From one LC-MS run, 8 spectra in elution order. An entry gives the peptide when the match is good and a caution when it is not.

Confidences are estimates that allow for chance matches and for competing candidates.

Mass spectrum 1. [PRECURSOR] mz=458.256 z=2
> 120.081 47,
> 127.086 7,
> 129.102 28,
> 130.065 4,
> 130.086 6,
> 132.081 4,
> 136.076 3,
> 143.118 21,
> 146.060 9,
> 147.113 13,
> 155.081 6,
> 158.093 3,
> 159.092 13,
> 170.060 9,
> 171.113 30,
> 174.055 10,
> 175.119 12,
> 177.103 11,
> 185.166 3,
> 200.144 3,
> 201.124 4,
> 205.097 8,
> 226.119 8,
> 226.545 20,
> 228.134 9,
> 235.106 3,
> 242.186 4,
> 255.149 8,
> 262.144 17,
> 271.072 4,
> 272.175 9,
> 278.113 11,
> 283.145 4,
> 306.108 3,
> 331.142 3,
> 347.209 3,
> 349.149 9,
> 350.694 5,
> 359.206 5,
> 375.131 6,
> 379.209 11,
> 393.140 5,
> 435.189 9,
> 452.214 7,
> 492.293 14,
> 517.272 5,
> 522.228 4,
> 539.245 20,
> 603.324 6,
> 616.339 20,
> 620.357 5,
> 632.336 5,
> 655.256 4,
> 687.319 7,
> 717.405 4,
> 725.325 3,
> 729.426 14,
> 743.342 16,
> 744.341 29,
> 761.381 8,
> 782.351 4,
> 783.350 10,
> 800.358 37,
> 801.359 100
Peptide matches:
1. WLVENVR (0.80)
Measured neutral mass: 914.497 Da
Explained peaks:
| m/z | ion |
|---|---|
| 175.119 | y1 |
| 517.272 | y4 |
| 616.339 | y5 |
| 729.426 | y6 |
| 158.093 | y1-NH3 |
| 272.175 | a2 |
| 159.092 | Imm-W |

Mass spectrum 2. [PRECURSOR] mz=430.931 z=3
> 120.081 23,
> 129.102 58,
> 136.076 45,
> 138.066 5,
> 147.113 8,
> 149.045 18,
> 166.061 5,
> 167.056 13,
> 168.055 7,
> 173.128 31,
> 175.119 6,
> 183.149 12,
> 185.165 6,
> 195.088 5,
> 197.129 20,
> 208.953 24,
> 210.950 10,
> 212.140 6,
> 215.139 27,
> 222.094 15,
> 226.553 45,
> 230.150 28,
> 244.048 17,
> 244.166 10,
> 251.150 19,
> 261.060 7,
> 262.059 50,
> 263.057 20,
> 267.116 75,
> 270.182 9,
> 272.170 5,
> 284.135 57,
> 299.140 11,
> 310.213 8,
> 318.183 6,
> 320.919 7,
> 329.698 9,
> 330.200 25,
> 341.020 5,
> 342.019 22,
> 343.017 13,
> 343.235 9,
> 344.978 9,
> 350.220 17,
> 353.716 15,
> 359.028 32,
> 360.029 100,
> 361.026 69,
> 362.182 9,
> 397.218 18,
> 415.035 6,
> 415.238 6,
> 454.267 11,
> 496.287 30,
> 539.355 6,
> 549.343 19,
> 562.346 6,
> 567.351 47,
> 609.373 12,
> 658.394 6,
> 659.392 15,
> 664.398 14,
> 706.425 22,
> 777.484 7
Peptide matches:
1. ELTKIPLVLHGA (0.90)
Measured neutral mass: 1289.771 Da
Order not shown by the fragments: E1-L2, T3-I5, H10-A12
Explained peaks:
| m/z | ion |
|---|---|
| 284.135 | y3 |
| 397.218 | y4 |
| 496.287 | y5 |
| 609.373 | y6 |
| 706.425 | y7 |
| 353.716 | y7^2+ |
| 350.220 | y10^3+ |
| 454.267 | b4-H2O |
| 567.351 | b5-H2O |
| 664.398 | b6-H2O |
| 777.484 | b7-H2O |
| 215.139 | a2 |
| 310.213 | internal PLV |
| 343.235 | internal LTK |

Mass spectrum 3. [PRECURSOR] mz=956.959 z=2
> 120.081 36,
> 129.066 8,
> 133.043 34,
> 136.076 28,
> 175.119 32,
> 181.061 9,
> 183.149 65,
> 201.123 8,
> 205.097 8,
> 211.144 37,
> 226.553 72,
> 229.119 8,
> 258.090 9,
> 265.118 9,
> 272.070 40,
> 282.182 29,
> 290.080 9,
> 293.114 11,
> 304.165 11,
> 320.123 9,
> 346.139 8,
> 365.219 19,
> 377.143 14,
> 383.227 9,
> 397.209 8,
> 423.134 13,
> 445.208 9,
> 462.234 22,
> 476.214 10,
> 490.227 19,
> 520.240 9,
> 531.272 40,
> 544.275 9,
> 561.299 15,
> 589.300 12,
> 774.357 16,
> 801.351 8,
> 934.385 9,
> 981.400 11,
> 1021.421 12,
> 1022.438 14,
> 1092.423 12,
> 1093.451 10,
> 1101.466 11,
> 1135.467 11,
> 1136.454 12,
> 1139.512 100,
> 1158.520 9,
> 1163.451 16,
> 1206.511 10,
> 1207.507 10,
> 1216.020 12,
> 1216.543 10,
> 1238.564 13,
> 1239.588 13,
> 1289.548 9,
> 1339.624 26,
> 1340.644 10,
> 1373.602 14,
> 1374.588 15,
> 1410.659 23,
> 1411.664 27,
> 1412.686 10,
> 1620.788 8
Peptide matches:
1. YEPIATVPNTYYYYR (0.99)
Measured neutral mass: 1911.903 Da
Order not shown by the fragments: Y1-E2, P3-I4, P8-Y12
Explained peaks:
| m/z | ion |
|---|---|
| 175.119 | y1 |
| 1139.512 | y8 |
| 1238.564 | y9 |
| 1339.624 | y10 |
| 1410.659 | y11 |
| 1620.788 | y13 |
| 293.114 | b2 |
| 1412.686 | b12 |
| 265.118 | a2 |
| 282.182 | internal PIA |
| 383.227 | internal PIAT |
| 476.214 | internal PNTY |
| 136.076 | Imm-Y |
| 1411.664 | y11 isotope |

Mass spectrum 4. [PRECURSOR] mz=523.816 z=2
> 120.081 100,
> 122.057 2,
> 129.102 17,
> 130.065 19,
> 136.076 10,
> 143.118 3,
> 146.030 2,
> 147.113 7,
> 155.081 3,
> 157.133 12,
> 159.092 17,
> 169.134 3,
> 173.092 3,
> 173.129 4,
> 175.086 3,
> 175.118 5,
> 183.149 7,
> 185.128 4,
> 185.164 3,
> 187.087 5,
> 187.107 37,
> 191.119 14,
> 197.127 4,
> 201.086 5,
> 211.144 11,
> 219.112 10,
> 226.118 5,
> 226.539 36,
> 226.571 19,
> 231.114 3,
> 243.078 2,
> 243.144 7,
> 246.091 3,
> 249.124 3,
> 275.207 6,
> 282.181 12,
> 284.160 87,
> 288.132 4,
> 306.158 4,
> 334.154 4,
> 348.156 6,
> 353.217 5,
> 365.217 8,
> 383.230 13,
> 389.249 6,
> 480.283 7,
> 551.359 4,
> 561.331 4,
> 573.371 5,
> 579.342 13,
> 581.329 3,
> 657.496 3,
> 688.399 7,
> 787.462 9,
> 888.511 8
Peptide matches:
1. AIPLATPVPPA (0.99)
Measured neutral mass: 1045.617 Da
Order not shown by the fragments: A1-I2, L4-A5, P10-A11
Explained peaks:
| m/z | ion |
|---|---|
| 187.107 | y2 |
| 284.160 | y3 |
| 383.230 | y4 |
| 480.283 | y5 |
| 581.329 | y6 |
| 185.128 | b2 |
| 282.181 | b3 |
| 365.217 | y4-H2O |
| 157.133 | a2 |

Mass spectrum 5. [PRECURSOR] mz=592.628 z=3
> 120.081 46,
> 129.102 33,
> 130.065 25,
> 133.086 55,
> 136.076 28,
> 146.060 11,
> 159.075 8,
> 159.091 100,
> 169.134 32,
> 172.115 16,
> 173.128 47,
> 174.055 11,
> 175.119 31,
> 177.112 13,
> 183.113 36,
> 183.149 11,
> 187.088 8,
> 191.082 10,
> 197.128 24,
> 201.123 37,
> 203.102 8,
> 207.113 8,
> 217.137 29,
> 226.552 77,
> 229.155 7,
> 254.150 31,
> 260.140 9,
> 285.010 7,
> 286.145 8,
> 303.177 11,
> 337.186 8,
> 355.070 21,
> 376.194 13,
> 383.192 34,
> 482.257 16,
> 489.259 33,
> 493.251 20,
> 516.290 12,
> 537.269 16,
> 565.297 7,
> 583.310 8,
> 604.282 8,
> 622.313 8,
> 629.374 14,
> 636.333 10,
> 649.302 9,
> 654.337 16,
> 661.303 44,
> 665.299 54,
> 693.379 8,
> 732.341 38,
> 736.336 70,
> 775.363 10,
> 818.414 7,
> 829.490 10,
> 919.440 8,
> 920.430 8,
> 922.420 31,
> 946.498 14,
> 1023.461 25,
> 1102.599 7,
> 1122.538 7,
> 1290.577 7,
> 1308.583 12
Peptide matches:
1. LSAPVGEVTW[+3.9949]AGDWQR (0.75)
2. LSAPVGEVTWAGDW[+3.9949]QR (0.10)
Measured neutral mass: 1774.862 Da
Explained peaks for the leading candidate:
| m/z | ion |
|---|---|
| 175.119 | y1 |
| 303.177 | y2 |
| 489.259 | y3 |
| 604.282 | y4 |
| 661.303 | y5 |
| 732.341 | y6 |
| 922.420 | y7 |
| 1023.461 | y8 |
| 1122.538 | y9 |
| 1308.583 | y11 |
| 201.123 | b2 |
| 654.337 | b7 |
| 1290.577 | y11-H2O |
| 183.113 | b2-H2O |
| 254.150 | b3-H2O |
| 636.333 | b7-H2O |
| 173.128 | a2 |
| 383.192 | internal PVGE |
| 482.257 | internal PVGEV |
| 583.310 | internal PVGEVT |
| 159.091 | Imm-W |

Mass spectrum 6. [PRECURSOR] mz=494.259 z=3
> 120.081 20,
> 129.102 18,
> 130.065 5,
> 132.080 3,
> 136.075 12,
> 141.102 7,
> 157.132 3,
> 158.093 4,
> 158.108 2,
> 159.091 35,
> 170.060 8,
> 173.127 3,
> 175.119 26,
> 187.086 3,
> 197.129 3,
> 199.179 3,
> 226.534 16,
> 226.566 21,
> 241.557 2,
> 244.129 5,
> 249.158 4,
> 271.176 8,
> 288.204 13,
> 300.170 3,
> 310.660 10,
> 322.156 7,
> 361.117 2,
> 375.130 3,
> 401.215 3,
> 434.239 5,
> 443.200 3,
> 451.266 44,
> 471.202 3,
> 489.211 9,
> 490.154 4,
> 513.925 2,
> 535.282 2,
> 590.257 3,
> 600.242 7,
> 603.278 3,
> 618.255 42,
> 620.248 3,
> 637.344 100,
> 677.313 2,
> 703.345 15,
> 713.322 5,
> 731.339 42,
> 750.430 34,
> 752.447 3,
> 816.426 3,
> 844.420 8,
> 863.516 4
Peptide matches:
1. KDGGMEIIWYLR (0.99)
Measured neutral mass: 1479.755 Da
Order not shown by the fragments: K1-D2, G3-M5
Explained peaks:
| m/z | ion |
|---|---|
| 175.119 | y1 |
| 288.204 | y2 |
| 451.266 | y3 |
| 637.344 | y4 |
| 750.430 | y5 |
| 863.516 | y6 |
| 244.129 | b2 |
| 489.211 | b5 |
| 618.255 | b6 |
| 731.339 | b7 |
| 844.420 | b8 |
| 158.093 | y1-NH3 |
| 271.176 | y2-NH3 |
| 434.239 | y3-NH3 |
| 310.660 | y4-NH3^2+ |
| 471.202 | b5-H2O |
| 600.242 | b6-H2O |
| 713.322 | b7-H2O |
| 590.257 | a6 |
| 703.345 | a7 |
| 816.426 | a8 |
| 300.170 | internal IW |
| 361.117 | internal DGGM |
| 375.130 | internal GGME |
| 136.075 | Imm-Y |
| 159.091 | Imm-W |

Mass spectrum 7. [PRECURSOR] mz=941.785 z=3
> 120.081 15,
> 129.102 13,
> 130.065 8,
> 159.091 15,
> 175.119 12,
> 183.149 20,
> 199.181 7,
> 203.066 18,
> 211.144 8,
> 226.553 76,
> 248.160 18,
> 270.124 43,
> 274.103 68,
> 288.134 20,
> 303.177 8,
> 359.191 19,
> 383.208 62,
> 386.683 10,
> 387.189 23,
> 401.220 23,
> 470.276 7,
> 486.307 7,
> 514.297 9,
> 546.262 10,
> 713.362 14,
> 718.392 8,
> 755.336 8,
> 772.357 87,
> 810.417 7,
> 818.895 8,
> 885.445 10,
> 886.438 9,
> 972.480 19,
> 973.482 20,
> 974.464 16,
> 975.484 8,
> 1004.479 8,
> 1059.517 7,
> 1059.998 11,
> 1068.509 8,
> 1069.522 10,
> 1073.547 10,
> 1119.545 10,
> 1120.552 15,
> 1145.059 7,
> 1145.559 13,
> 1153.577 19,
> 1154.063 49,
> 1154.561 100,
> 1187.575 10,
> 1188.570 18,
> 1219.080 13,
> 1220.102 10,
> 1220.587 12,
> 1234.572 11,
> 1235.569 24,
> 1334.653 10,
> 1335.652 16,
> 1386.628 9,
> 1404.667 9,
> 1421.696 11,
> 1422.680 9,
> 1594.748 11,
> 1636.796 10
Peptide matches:
1. SDAIMGIQEELNTSNNEMKDLLETK (0.90)
Measured neutral mass: 2822.333 Da
Order not shown by the fragments: S1-D2, G6-I7, E9-L11, N12-T13, N15-K19, D20-E23, T24-K25
Explained peaks:
| m/z | ion |
|---|---|
| 248.160 | y2 |
| 718.392 | y6 |
| 1334.653 | y11 |
| 1421.696 | y12 |
| 1636.796 | y14 |
| 818.895 | y14^2+ |
| 1004.479 | y17^2+ |
| 1068.509 | y18^2+ |
| 1153.577 | y20^2+ |
| 1219.080 | y21^2+ |
| 203.066 | b2 |
| 274.103 | b3 |
| 387.189 | b4 |
| 1187.575 | b11 |
| 129.102 | y1-H2O |
| 359.191 | y3-H2O |
| 1404.667 | y12-NH3 |
| 1059.517 | y18-H2O^2+ |
| 1059.998 | y18-NH3^2+ |
| 1145.059 | y20-NH3^2+ |
| 1145.559 | y20-NH3^2+ isotope |
| 1335.652 | y11 isotope |

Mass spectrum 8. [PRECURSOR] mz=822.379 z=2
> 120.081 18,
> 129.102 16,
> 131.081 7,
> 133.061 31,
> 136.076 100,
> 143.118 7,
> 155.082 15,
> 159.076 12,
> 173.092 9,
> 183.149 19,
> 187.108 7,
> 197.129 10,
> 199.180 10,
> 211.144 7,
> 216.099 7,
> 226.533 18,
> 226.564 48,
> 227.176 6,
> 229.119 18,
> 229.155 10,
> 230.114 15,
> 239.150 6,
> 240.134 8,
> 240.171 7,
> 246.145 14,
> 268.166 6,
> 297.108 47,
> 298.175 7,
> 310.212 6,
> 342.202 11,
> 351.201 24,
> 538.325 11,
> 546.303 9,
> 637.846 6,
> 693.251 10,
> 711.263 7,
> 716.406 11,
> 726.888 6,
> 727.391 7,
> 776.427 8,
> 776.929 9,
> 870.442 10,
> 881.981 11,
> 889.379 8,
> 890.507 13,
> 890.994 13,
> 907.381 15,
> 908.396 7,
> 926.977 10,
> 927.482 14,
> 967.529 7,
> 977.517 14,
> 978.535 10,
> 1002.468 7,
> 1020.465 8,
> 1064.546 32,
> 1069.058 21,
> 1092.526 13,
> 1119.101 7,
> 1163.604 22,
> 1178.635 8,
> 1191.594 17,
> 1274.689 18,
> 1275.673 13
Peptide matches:
1. EFEGM[+15.9949]TPVLIDVYD (0.80)
Measured neutral mass: 1642.743 Da
Explained peaks:
| m/z | ion |
|---|---|
| 297.108 | y2 |
| 711.263 | b6 |
| 907.381 | b8 |
| 1020.465 | b9 |
| 693.251 | b6-H2O |
| 889.379 | b8-H2O |
| 1002.468 | b9-H2O |
| 298.175 | internal TPV |
| 310.212 | internal PVL |
| 342.202 | internal LID |
| 538.325 | internal PVLID |
| 120.081 | Imm-F |
| 136.076 | Imm-Y |

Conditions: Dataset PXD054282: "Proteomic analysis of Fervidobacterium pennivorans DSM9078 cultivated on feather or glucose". Species of origin: Fervidobacterium pennivorans DSM 9078. Proteins were extracted by bead-beating, briefly run into SDS-PAGE as a single band, alkylated and digested with trypsin. Peptides were analysed on an Orbitrap Exploris 480 in data-dependent mode and quantified by spectral counting. Proteolytic enzyme: trypsin. What were the spectra measured on? Orbitrap Exploris 480.